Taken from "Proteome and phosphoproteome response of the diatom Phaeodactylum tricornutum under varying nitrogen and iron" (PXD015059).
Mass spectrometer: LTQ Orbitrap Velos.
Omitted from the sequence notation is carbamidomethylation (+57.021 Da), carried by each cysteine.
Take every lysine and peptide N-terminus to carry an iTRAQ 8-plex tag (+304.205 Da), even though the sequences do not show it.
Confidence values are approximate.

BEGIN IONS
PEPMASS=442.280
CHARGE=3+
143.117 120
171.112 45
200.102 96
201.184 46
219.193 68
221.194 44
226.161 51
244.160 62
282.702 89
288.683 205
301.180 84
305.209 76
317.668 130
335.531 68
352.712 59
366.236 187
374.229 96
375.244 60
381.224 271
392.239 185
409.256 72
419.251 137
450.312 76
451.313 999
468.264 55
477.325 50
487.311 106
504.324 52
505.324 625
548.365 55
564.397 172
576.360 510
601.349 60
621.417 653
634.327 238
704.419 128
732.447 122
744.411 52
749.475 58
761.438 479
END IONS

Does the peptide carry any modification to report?
No modifications to list.

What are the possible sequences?
SLAQGLK
Assignment confidence: good, 90%

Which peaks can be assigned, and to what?
ion	m/z
internal GL-CO	143.117
internal GL	171.112
internal AQ	200.102
y1++	226.161
y2++	282.702
intact tag	305.209
y4++	375.244
b1	392.239
y1	451.313
a2	477.325
b2-H2O	487.311
b2	505.324
a3	548.365
y2	564.397
b3	576.360
y3	621.417
b4	704.419
y4-NH3	732.447
b5-NH3	744.411
y4	749.475
b5	761.438

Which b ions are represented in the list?
b1, b2, b3, b4 and b5.

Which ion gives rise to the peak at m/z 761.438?
You are looking at b5 at m/z 761.438, which corresponds to the first 5 residues (SLAQG), charge 1+.